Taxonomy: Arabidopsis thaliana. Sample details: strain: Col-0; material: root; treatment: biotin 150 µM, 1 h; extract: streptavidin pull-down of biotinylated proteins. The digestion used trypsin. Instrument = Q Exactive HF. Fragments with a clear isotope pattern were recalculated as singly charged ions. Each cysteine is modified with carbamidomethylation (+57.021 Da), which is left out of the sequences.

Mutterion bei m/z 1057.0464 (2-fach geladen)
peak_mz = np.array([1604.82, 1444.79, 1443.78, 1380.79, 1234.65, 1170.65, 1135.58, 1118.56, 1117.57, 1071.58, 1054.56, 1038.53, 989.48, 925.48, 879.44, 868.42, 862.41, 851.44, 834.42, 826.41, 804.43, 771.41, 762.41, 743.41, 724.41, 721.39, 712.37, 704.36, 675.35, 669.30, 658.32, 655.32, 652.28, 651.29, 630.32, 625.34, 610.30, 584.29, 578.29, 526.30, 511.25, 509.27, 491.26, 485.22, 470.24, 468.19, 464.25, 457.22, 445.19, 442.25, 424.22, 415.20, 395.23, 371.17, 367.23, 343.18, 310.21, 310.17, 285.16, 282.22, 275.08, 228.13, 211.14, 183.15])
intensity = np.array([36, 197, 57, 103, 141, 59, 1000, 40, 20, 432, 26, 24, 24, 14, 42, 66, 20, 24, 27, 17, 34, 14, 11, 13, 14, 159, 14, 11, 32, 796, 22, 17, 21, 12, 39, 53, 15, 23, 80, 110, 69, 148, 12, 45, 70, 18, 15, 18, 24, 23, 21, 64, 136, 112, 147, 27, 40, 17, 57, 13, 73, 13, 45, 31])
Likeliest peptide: (-17.03)-QIGINCPIVPGIM(+15.99)PISNYK
Probability: 99%
PTMs: cyclisation to pyroglutamate on the N-terminus and oxidation on M13
Formula: C95H153N23O27S2
Cleavages seen: 11 of 18
Observed mass: 2112.078 Da
Residues the ladder does not order: Q1-I4, P7-I8, G11-I12, P14-I15, Y18-K19
Annotation: y10 = 1135.58 | b6 = 669.30 | y10-CH4SO = 1071.58 | y13 = 1444.79 | y6 = 721.39 | b5 = 509.27 | a4 = 367.23 | y11 = 1234.65 | b4 = 395.23 | int CPI = 371.17 | y13-CH4SO = 1380.79 | int NC = 275.08 | int CPIV = 470.24 | y4 = 511.25 | y7 = 868.42 | int PGIM(+15.99) = 415.20 | y11-CH4SO = 1170.65 | int GIN = 285.16 | int PGIM(+15.99)PI = 625.34 | int INCP = 485.22 | int PI = 211.14 | b8 = 879.44 | int PIV = 310.21 | y10-NH3 = 1118.56 | y14 = 1604.82 | y7-CH4SO = 804.43 | int PI-CO = 183.15 | y9 = 1038.53 | a8 = 851.44 | int GINC = 445.19 | y3 = 424.22 | b6-NH3 = 652.28 | b8-NH3 = 862.41 | y10-H2O = 1117.57 | y2 = 310.17 | int IN = 228.13 | b5-H2O = 491.26 | b6-H2O = 651.29 | y6-NH3 = 704.36